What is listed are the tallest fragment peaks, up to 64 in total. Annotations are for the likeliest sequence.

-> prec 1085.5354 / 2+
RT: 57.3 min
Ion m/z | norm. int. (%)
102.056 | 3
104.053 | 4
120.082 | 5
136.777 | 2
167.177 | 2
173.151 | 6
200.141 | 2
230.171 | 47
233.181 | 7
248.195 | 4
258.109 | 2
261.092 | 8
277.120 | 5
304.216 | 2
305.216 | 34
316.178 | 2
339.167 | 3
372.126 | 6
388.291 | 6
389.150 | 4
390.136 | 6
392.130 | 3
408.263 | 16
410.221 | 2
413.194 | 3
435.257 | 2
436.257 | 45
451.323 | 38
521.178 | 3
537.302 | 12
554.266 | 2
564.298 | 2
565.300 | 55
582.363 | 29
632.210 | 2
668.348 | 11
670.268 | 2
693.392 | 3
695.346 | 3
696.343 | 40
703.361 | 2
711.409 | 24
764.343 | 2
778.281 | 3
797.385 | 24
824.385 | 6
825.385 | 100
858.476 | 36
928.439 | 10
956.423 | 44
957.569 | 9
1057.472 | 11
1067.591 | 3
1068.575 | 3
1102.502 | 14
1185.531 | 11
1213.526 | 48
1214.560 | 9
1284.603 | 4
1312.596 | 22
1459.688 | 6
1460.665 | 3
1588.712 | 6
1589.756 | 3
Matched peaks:
102.056,imm E
104.053,imm M
120.082,imm F
258.109,internal-EQ
261.092,internal-EM
277.120,internal-FE
305.216,whole tag
372.126,internal-EME-H2O
389.150,internal-MEQ
390.136,internal-EME
392.130,internal-MEM
408.263,a_1
436.257,b_1
451.323,y_1
521.178,internal-EMEM
537.302,a_2
565.300,b_2
582.363,y_2
668.348,a_3
693.392,y_3-H2O
696.343,b_3
711.409,y_3
797.385,a_4
825.385,b_4
858.476,y_4
956.423,b_5
1067.591,y_6-H2O
1068.575,y_6-NH3
1185.531,a_7
1213.526,b_7
1284.603,a_8
1312.596,b_8
1588.712,b_10
Putative peptide: [TMTpro]-MEMEMEQVFEMK[TMTpro]
P(correct): 99%
Molecular formula: C81[13C]14H154N16[15N]4O28S4
Theoretical neutral mass: 2169.0475 Da
Mass error: +4.0 ppm
Explained intensity: 78%
Bonds covered: 10 of 11
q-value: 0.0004
Taxon: Mus musculus
Measured neutral mass: 2169.056 Da
Order not shown by the fragments: E6-Q7

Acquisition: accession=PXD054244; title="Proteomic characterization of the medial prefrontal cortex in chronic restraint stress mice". Material from Mus musculus was analysed. Conditions of this sample: material: medial prefrontal cortex. The proteins had been digested by trypsin. Instrument of acquisition: Orbitrap Fusion Lumos.